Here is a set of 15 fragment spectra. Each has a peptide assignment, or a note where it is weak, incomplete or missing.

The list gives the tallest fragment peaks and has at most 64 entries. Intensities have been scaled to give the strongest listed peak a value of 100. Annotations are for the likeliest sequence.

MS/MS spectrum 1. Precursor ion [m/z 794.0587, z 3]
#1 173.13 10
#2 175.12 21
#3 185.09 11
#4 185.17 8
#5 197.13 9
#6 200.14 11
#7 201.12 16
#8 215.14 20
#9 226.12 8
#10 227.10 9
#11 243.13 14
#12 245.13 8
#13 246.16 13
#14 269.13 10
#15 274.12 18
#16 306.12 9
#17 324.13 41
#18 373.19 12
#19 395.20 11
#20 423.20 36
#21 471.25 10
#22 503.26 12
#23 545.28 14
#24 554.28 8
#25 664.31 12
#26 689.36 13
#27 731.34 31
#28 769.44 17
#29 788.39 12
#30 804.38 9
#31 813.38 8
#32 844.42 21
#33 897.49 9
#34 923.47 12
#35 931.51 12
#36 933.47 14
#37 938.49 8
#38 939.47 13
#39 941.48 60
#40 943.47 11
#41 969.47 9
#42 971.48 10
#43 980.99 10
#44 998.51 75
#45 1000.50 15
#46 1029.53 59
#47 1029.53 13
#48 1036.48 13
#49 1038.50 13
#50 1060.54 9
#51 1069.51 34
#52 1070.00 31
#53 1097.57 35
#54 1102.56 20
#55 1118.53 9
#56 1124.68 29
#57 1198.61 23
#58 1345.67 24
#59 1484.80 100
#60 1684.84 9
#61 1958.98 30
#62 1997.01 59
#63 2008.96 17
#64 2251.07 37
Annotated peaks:
175.12 → y1
246.16 → y2
503.26 → y4
689.36 → y6
804.38 → y7
1070.00 → y19++
769.44 → b7
897.49 → b8
939.47 → b17++
788.39 → precursor-NH3+++
Ranked matches:
* KLEADLVQIQGEVEDSVQEAR with an aluminium ion in place of three protons (+23.958 Da) (unlocalised), 40%
* other, 60%

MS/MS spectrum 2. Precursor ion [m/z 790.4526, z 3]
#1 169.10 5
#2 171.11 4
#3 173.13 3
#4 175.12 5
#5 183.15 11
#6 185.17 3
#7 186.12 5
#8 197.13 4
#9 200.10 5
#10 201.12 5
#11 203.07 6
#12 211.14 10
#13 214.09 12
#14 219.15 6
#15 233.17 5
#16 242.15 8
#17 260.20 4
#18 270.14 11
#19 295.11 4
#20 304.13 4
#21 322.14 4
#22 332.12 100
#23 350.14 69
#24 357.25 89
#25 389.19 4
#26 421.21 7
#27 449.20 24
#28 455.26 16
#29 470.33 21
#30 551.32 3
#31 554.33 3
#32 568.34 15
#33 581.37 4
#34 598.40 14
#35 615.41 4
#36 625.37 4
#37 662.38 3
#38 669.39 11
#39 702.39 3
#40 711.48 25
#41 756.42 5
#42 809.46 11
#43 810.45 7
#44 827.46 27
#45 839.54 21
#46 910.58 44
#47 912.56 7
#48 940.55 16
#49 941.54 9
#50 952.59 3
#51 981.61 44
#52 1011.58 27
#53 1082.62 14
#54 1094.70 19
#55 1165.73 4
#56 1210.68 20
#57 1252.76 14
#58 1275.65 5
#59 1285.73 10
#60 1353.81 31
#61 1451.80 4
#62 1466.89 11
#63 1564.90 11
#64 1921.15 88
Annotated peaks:
260.20 → y2
357.25 → y3
470.33 → y4
598.40 → y5
711.48 → y6
839.54 → y7
910.58 → y8
981.61 → y9
1094.70 → y10
1165.73 → y11
1252.76 → y12
1353.81 → y13
1466.89 → y14
912.56 → y17++
1921.15 → y18
203.07 → b2
350.14 → b3
449.20 → b4
1275.65 → b12
581.37 → y5-NH3
332.12 → b3-H2O
322.14 → a3
421.21 → a4
169.10 → PA internal
183.15 → IP-CO internal
197.13 → VP internal
200.10 → AQ internal
211.14 → IP internal
242.15 → QL internal
270.14 → PAT internal
455.26 → PATK[+57.0215] internal
568.34 → PATK[+57.0215]L internal
669.39 → PATK[+57.0215]LT internal
Ranked matches:
* DSFVPATK[+57.0215]LTSALAAQLQIPIK, 70%
* other, 30%

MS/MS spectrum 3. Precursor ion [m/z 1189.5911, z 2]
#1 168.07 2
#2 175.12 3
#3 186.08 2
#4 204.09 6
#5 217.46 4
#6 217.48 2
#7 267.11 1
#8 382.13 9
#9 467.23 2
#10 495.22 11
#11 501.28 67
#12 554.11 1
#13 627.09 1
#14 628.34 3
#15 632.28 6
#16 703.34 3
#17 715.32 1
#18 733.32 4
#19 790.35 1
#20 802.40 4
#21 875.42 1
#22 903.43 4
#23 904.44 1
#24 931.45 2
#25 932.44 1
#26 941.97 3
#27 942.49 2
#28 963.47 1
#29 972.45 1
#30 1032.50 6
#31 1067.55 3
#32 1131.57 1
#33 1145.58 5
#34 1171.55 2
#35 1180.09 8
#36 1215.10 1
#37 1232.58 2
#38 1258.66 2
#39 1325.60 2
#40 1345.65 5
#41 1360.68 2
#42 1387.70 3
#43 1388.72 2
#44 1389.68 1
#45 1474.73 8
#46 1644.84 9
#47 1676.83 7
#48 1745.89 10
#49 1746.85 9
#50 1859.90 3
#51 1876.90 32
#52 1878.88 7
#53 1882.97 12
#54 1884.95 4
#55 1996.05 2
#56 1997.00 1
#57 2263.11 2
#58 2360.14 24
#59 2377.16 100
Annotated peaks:
175.12 → y1
501.28 → y4
703.34 → y6
802.40 → y7
931.45 → y8
1032.50 → y9
1145.58 → y10
1258.66 → y11
1387.70 → y12
1474.73 → y13
1644.84 → y15
1745.89 → y16
1882.97 → y17
941.97 → y17++
1996.05 → y18
1131.57 → y20++
382.13 → b3
495.22 → b4
632.28 → b5
733.32 → b6
790.35 → b7
903.43 → b8
1232.58 → b11
1345.65 → b12
1876.90 → b17
715.32 → b6-H2O
972.45 → b9-H2O
1180.09 → precursor-H2O++
2377.16 → precursor
267.11 → EH internal
Ranked matches:
* DEHLHTGLSELLTEVSDPQTR with an M+1 precursor, 99%

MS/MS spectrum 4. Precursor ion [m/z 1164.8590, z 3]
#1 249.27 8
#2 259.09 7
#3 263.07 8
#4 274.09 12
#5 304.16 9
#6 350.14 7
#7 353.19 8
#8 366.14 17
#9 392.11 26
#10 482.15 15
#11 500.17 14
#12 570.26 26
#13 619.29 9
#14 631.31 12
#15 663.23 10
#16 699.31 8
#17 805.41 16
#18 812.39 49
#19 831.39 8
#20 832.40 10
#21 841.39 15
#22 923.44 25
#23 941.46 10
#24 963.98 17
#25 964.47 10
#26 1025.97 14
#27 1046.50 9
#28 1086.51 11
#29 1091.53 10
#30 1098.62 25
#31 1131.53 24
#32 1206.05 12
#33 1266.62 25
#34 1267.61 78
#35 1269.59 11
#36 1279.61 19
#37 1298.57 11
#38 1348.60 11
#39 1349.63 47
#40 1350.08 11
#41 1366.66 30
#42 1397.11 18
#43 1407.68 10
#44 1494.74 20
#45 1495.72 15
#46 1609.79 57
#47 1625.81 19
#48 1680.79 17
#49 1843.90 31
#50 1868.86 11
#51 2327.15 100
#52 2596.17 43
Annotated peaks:
304.16 → y2
570.26 → y4
699.31 → y5
812.39 → y6
1267.61 → y10
1366.66 → y11
1494.74 → y12
1609.79 → y13
1868.86 → y15
1091.53 → y18++
1206.05 → y20++
1349.63 → y22++
259.09 → b2
1025.97 → y17-H2O++
500.17 → b5-H2O
663.23 → b6-H2O
Ranked matches:
* EEGSDYLTWNDIQ[+0.9840]AC[+57.0215]VDQVNNNILEEHER with an M+1 precursor, 35%
* EEGSDYLTWN[+0.9840]DIQAC[+57.0215]VDQVNNNILEEHER with an M+1 precursor, 35%
* EEGSDYLTWNDIQAC[+57.0215]VDQVNNNILEEHER with an M+2 precursor, 10%
* EEGSDYLTWNDIQAC[+57.0215]VDQ[+0.9840]VNNNILEEHER with an M+1 precursor, 10%
A deamidated peptide is hard to tell from a heavier isotope of the unmodified one.

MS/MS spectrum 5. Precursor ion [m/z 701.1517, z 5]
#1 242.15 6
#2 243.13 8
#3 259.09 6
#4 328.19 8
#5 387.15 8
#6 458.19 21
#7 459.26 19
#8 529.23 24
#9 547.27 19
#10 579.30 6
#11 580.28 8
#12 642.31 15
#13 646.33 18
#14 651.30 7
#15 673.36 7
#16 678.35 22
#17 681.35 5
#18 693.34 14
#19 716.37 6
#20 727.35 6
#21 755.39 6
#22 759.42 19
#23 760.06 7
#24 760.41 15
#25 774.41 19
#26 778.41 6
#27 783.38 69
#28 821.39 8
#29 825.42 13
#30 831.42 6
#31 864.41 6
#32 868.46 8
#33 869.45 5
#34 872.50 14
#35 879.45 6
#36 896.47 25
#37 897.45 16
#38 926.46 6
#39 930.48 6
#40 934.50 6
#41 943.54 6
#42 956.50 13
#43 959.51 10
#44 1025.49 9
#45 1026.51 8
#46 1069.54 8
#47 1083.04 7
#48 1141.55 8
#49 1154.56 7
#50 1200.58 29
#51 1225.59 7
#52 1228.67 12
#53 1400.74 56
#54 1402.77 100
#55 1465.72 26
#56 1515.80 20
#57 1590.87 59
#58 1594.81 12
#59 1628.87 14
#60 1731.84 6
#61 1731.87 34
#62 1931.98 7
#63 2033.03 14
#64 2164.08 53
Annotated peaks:
459.26 → y5
673.36 → y7
774.41 → y8
959.51 → y9
1594.81 → y15
1731.87 → y16
1931.98 → y18
2033.03 → y19
678.35 → y19+++
2164.08 → y20
579.30 → b5
783.38 → b7
896.47 → b8
1025.49 → b9
1154.56 → b10
1225.59 → b11
755.39 → a7
Ranked matches:
* VIHDNFGIEEALMTTVHAYTATQK[+57.0215]TVDGPSAK, 35%
* other, 65%

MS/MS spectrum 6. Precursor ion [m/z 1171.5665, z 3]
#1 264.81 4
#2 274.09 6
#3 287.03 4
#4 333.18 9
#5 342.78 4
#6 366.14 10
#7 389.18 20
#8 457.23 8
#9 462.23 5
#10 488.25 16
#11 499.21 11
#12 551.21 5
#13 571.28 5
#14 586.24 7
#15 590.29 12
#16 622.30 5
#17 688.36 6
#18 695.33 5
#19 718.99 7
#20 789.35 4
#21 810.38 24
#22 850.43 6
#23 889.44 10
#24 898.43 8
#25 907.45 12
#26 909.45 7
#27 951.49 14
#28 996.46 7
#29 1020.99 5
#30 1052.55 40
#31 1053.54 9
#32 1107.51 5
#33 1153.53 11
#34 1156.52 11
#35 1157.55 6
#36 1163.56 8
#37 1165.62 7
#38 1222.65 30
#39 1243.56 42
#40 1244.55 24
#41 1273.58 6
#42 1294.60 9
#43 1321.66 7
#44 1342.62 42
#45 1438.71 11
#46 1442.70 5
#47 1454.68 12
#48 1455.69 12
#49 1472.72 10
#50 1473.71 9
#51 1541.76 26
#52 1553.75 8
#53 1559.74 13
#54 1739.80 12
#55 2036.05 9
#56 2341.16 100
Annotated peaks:
622.30 → y6
810.38 → y8
909.45 → y9
1156.52 → y11
1243.56 → y12
1342.62 → y13
1455.69 → y14
898.43 → b9
1472.72 → b14
1559.74 → b15
1153.53 → b11-H2O
1454.68 → b14-H2O
1541.76 → b15-H2O
389.18 → WTT internal
488.25 → WTTV internal
499.21 → PSDAQ internal
Ranked matches:
* AADGLFSVHSWTTVSPSDAQLVSC[+57.0215]SVSTTTGESK, 90%

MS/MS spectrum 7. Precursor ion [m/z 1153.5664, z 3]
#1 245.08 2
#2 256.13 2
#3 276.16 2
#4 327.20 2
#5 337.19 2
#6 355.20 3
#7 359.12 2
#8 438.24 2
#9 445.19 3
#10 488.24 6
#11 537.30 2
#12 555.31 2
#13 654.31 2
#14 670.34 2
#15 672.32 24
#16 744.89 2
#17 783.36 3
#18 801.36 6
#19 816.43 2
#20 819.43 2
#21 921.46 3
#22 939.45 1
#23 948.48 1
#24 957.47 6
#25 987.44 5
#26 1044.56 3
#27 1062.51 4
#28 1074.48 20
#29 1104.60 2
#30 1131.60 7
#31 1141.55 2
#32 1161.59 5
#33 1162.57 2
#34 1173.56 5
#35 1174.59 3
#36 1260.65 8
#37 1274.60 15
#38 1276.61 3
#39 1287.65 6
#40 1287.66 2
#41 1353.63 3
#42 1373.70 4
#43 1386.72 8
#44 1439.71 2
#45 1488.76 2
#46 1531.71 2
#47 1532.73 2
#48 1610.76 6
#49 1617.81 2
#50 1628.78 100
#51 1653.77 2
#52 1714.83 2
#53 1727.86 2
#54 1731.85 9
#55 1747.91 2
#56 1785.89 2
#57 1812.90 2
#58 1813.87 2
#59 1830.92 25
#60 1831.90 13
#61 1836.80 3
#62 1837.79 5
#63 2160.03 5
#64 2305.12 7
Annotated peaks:
1174.59 → y10
1287.66 → y11
1831.90 → y15
1628.78 → y27++
1813.87 → y15-H2O
1532.73 → b26-H2O++
Ranked matches:
* SLGGEGNFNWRFLFPFHYLPAEQLC[+57.0215]TIDK with an M+2 precursor, 60%
* other, 40%

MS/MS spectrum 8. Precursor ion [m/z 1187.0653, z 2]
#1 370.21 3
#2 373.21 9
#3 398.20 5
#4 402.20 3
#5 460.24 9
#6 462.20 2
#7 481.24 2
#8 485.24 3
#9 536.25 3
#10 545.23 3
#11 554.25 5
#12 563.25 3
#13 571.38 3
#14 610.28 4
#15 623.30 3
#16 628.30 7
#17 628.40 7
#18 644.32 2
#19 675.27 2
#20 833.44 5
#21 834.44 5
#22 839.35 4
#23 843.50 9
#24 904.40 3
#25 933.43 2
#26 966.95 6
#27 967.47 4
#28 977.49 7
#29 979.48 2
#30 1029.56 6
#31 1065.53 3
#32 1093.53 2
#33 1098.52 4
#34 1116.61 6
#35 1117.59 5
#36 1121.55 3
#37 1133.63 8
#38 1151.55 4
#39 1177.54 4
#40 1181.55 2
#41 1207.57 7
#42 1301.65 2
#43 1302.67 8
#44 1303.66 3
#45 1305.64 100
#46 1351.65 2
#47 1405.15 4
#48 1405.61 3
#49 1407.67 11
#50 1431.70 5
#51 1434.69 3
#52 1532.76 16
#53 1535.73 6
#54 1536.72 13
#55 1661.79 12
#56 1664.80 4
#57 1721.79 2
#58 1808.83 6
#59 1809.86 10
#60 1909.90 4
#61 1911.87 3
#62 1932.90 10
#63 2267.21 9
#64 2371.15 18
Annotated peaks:
571.38 → y5
628.40 → y6
843.50 → y8
1029.56 → y9
1116.61 → y10
1302.67 → y12
1431.70 → y13
1532.76 → y14
1661.79 → y15
1909.90 → y17
1093.53 → y19++
462.20 → b4
563.25 → b5
839.35 → b7
545.23 → b5-H2O
1177.54 → precursor-NH3++
Ranked matches:
* NAEFTFETEDASWSQGPLTLK with an M+2 precursor, 99%

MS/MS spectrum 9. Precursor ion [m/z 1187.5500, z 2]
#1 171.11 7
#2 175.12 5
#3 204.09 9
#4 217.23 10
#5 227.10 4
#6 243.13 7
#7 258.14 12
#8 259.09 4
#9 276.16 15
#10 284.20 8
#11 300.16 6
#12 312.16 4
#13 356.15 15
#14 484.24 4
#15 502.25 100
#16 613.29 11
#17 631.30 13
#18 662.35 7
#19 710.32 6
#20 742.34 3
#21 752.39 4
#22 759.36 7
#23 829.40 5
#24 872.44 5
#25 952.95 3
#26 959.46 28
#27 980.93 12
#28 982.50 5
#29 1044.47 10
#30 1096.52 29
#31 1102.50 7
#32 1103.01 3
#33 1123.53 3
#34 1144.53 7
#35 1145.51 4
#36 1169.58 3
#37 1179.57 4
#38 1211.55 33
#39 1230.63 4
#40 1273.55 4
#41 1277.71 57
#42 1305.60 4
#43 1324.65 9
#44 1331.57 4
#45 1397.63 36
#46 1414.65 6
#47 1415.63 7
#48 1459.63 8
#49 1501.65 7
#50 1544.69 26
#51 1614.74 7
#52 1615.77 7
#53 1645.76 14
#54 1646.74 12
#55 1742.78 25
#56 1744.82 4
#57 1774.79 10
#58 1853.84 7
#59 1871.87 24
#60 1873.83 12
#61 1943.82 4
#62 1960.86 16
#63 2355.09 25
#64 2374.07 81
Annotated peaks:
276.16 → y2
502.25 → y4
631.30 → y5
759.36 → y6
872.44 → y7
959.46 → y8
1096.52 → y9
1211.55 → y10
1397.63 → y11
1544.69 → y12
1645.76 → y13
1774.79 → y14
1960.86 → y16
980.93 → y16++
171.11 → b2
284.20 → b3
829.40 → b8
1414.65 → b12
1501.65 → b13
1614.74 → b14
1742.78 → b15
1871.87 → b16
258.14 → y2-H2O
484.24 → y4-H2O
613.29 → y5-H2O
742.34 → y6-NH3
1943.82 → y16-NH3
1144.53 → b10-H2O
1853.84 → b16-H2O
227.10 → EP internal
243.13 → LE internal
259.09 → EE internal
300.16 → LEG internal
356.15 → EPE internal
Ranked matches:
* GLLEGEETFWDHSLQEPEEK with an M+1 precursor, 99%

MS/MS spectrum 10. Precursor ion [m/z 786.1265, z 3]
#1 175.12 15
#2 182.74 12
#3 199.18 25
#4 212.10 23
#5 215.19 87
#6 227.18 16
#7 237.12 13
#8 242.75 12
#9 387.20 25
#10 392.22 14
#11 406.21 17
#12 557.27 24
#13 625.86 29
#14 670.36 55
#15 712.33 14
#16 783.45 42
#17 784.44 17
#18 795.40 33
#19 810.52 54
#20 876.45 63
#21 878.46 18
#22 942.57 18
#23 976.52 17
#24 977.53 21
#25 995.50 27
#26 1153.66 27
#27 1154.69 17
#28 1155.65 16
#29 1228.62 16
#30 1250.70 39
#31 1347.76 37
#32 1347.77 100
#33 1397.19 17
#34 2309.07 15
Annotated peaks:
942.57 → y9
1153.66 → y11
1250.70 → y12
625.86 → y12++
1347.77 → y13
227.18 → b2
670.36 → b6
783.45 → b7
199.18 → a2
406.21 → PPPN internal
557.27 → PSVC[+57.0215]L internal
Ranked matches:
* LIPSVC[+57.0215]LIIPPPNPLSISLANK, 90%

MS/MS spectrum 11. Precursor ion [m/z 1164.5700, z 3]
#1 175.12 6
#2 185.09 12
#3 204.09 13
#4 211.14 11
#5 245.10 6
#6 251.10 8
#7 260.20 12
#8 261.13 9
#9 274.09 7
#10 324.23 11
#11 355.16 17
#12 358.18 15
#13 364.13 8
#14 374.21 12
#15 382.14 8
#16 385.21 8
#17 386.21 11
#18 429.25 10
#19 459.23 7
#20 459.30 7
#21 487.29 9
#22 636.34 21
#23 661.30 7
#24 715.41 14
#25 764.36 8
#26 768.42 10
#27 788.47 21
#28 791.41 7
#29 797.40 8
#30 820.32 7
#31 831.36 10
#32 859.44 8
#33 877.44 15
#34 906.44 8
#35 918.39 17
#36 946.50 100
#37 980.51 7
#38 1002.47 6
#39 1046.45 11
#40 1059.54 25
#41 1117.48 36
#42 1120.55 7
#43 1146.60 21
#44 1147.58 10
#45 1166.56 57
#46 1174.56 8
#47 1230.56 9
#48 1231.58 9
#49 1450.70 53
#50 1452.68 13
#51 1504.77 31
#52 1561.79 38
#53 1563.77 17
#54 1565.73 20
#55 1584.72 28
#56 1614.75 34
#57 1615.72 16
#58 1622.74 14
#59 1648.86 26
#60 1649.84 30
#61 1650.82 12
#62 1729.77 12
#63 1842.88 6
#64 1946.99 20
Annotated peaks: none made
Ranked matches: unassigned

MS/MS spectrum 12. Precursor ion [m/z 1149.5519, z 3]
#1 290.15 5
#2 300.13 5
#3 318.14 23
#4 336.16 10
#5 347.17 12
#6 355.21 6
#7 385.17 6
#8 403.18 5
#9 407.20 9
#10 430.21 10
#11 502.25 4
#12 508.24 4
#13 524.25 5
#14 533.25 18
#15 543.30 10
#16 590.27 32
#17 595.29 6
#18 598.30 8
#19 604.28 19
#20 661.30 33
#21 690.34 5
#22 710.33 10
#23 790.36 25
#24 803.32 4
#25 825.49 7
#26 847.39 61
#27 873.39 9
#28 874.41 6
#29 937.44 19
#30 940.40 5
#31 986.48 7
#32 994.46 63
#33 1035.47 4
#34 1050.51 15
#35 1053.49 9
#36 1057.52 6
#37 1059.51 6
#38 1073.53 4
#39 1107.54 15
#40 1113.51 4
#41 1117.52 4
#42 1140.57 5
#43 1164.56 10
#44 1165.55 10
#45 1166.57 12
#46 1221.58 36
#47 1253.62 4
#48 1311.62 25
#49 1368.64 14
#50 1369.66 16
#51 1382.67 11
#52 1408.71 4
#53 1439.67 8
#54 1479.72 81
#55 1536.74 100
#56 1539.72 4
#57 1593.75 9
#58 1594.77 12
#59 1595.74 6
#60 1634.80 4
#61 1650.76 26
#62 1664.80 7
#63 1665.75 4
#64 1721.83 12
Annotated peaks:
347.17 → y2
533.25 → y3
590.27 → y4
661.30 → y5
847.39 → y6
994.46 → y7
1107.54 → y8
1221.58 → y9
1368.64 → y10
1439.67 → y11
1536.74 → y12
1650.76 → y13
1721.83 → y14
336.16 → b3
407.20 → b4
508.24 → b5
318.14 → b3-H2O
940.40 → b9-H2O
1053.49 → b10-H2O
1166.57 → b11-H2O
1408.71 → b13-H2O
300.13 → NNA internal
430.21 → NPAF internal
543.30 → PAFNL internal
Ranked matches:
* ATYATSDFTLLELNNAANPAFNLFWAGWD[+57.0215]R, 70%
* other, 30%

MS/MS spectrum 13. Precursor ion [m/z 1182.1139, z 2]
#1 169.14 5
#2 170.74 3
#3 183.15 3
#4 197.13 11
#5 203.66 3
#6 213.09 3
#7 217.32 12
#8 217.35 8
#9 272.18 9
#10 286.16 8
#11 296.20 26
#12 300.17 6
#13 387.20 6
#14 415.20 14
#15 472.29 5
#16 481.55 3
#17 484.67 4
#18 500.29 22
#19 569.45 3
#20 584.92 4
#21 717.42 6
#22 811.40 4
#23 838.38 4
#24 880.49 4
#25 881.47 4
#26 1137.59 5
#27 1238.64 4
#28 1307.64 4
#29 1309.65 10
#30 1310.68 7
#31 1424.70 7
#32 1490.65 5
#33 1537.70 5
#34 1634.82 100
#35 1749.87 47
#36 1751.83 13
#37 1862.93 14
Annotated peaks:
717.42 → y6
880.49 → y7
1137.59 → y9
1238.64 → y10
1309.65 → y11
1424.70 → y12
1634.82 → y14
1749.87 → y15
1862.93 → y16
500.29 → b4
197.13 → b2-H2O
296.20 → b3-H2O
213.09 → DP internal
272.18 → WI-CO internal
286.16 → VW internal
300.17 → WI internal
387.20 → TVW internal
415.20 → WID internal
Ranked matches:
* ITVWIDPLDATQEYTENLLK with an M+1 precursor, 90%

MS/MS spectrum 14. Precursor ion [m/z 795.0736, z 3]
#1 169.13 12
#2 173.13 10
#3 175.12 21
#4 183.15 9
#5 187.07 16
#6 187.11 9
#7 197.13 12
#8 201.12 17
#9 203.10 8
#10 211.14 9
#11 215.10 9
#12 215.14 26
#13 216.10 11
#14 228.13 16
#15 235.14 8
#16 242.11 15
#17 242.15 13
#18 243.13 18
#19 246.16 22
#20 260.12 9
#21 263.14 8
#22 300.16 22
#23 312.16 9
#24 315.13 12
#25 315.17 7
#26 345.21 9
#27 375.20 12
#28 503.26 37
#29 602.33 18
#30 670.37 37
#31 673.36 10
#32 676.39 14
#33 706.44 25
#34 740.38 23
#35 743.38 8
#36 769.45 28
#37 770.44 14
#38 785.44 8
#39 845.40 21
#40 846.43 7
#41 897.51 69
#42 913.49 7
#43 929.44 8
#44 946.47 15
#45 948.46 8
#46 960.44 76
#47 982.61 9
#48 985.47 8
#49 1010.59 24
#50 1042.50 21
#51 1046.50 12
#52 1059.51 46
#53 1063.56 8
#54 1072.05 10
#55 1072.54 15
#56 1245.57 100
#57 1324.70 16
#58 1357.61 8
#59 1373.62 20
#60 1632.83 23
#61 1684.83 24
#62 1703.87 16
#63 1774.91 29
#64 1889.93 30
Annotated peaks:
175.12 → y1
246.16 → y2
375.20 → y3
503.26 → y4
602.33 → y5
673.36 → y6
845.40 → y7
960.44 → y8
1059.51 → y9
1245.57 → y11
1373.62 → y12
670.37 → b6
769.45 → b7
897.51 → b8
1010.59 → b9
1324.70 → b12
1042.50 → y9-NH3
187.07 → AD internal
187.11 → VD-CO internal
215.10 → VD internal
215.14 → LE-CO internal
228.13 → VQ internal
242.15 → QI internal
243.13 → LE internal
300.16 → ADL internal
315.13 → QGE internal
Ranked matches:
* KLEADLVQIQGEVDD[+57.0215]AVQEAR, 85%
* other, 15%

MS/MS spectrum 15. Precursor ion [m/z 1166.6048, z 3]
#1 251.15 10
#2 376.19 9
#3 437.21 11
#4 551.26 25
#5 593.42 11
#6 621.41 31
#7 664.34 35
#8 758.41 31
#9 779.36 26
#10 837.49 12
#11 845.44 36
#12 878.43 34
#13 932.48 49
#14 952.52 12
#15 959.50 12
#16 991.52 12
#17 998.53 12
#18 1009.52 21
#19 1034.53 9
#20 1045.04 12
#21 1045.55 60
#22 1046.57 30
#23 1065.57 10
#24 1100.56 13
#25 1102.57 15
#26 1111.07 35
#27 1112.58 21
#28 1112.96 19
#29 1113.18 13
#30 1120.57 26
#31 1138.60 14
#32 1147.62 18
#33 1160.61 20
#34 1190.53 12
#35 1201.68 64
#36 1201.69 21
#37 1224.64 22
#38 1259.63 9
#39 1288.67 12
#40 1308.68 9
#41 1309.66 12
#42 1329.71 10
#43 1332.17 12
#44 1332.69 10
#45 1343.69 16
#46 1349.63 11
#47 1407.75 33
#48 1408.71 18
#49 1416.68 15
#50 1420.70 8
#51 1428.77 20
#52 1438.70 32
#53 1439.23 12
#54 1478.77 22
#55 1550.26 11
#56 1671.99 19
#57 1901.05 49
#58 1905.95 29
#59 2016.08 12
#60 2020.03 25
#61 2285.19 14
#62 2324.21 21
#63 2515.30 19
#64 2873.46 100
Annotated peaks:
1407.75 → y13
1308.68 → b11
845.44 → b14++
1009.52 → b17++
1045.04 → b18++
437.21 → b7-NH3++
Ranked matches:
* RGVWVYEIGTFPHFTNIAPGEVPDLPLDSLR with an M+2 precursor, 45%
* PRPVQSSVQETADLALAISQQWREDVSAMRK with an M+1 precursor, 15%
* other, 40%
Another sequence also explains some of the peaks.

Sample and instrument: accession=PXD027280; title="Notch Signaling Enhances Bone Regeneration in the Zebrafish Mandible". Biological source: Danio rerio. Digestion enzyme: trypsin. The measurements were made on Q Exactive HF. Fragment m/z values are singly charged equivalents where a charge could be assigned, and as recorded otherwise.